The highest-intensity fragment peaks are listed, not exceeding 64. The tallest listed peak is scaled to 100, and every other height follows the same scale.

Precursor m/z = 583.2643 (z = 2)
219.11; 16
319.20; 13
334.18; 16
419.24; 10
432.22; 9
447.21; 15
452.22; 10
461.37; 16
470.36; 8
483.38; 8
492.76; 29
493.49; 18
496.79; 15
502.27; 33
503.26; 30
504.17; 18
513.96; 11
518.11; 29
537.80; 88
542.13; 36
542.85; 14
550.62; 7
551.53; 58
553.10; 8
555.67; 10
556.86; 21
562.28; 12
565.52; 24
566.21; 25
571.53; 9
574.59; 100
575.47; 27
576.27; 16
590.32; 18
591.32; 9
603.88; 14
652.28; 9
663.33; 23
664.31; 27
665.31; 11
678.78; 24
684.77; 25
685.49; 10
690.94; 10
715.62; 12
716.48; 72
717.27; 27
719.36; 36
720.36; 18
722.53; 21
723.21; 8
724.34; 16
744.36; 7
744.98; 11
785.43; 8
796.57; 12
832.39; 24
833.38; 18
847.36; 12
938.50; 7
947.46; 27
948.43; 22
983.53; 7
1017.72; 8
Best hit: M(ox)ADLESALHY
Certainty: almost certain
Modified residues: oxidation on M1
Elemental formula: C50H76N12O18S
Theoretical neutral mass: 1164.5121 Da
Precursor error: +1.6 ppm
Matched intensity: 26%
Bonds covered: 7 of 9
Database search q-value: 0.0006
Protein's organism: Homo sapiens
Measured neutral mass: 1164.514 Da
Residues whose order the peaks leave open: M1-A2, H9-Y10
Fragment annotation: y2 319.20, y3 432.22, y5 590.32, y6 719.36, y7 832.39, y8 947.46, b2 219.11, b3 334.18, b4 447.21, b6 663.33, b8 847.36, a4 419.24, prec-H2O++ 574.59, y6 M+1 720.36

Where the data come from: Sample origin: Homo sapiens. The sample: method: Orbitrap Fusion Lumos, chymotrypsin digest, CID. Digestion was done with chymotrypsin. The fragments were produced by CID. The fragment scans are low resolution (about ±0.5 m/z).